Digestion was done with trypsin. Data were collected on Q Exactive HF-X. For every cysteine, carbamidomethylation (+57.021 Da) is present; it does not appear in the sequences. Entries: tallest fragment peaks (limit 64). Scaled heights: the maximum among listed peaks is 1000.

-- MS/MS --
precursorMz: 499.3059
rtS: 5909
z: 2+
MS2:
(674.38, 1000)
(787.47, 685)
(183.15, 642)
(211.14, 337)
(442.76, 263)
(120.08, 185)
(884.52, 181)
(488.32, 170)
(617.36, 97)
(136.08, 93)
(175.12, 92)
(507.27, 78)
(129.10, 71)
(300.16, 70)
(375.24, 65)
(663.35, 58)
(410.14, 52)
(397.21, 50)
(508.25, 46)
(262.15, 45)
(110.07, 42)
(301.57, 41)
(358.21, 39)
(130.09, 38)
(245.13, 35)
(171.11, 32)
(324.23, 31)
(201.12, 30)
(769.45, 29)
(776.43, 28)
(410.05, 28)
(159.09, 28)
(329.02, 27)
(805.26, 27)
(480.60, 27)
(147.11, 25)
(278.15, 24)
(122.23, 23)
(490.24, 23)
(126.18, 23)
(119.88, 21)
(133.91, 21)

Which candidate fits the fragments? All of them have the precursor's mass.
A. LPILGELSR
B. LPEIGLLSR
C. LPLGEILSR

Answer: C
The b and y ions that match come to 9 for A, 8 for B and 11 for C.

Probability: 99%
Matched peaks: 171.11 is internal LG | 175.12 is y1 | 183.15 is a2 | 201.12 is internal LS | 211.14 is b2 | 245.13 is y2-NH3 | 262.15 is y2 | 300.16 is internal LGE | 324.23 is b3 | 358.21 is y3-NH3 | 375.24 is y3 | 397.21 is internal PLGE | 442.76 is y8^2+ | 488.32 is y4 | 617.36 is y5 | 674.38 is y6 | 769.45 is y7-H2O | 787.47 is y7 | 884.52 is y8